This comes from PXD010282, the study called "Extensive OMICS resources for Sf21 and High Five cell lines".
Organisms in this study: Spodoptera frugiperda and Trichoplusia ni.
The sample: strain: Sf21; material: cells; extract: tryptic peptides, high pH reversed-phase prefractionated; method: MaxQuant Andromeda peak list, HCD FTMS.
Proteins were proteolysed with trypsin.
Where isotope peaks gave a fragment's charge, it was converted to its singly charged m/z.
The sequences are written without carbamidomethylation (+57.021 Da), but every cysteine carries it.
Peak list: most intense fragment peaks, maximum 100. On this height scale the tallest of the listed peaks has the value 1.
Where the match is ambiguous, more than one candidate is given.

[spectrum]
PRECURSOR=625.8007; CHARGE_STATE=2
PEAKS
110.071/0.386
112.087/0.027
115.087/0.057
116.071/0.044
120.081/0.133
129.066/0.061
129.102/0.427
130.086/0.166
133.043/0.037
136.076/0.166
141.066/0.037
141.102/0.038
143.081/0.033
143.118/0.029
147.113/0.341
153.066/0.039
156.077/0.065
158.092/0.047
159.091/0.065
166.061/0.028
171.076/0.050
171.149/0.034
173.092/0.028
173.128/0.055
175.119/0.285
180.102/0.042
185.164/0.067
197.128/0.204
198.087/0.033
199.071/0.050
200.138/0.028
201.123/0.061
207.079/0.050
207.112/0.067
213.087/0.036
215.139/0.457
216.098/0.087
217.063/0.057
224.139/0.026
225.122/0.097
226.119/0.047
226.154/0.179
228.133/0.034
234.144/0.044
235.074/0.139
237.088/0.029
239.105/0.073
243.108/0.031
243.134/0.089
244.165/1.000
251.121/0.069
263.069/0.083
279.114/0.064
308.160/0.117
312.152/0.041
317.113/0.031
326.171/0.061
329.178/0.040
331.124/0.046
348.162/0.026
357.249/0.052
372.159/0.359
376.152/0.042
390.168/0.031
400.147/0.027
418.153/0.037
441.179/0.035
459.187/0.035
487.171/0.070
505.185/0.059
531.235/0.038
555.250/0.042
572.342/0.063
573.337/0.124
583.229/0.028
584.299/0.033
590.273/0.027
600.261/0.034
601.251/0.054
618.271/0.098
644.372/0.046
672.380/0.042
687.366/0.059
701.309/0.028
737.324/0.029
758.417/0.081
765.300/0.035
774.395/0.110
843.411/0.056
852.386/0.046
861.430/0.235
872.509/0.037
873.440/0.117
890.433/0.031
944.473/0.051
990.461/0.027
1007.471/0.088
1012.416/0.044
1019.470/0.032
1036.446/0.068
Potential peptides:
#1 ELM(ox)SSDTNIPK: 99%
Molecular formula: C51H87N13O21S; Explained intensity: 45%; Measured neutral mass: 1249.587 Da; Order taken from the database: E1-L2, T7-N8
Peak identities:
244.165	y2
215.139	a2
129.102	y1-H2O
372.159	b3-H2O
147.113	y1
861.430	y8
226.154	y2-H2O
130.086	y1-NH3
774.395	y7
225.122	b2-H2O
243.134	b2
572.342	y5
326.171	b3-CH4SO
687.366	y6
357.249	y3
944.473	y9-CH4SO
331.124	internal-DTN
329.178	internal-TNI
418.153	internal-SDTN
459.187	b4-H2O
390.168	b3
990.461	y9-H2O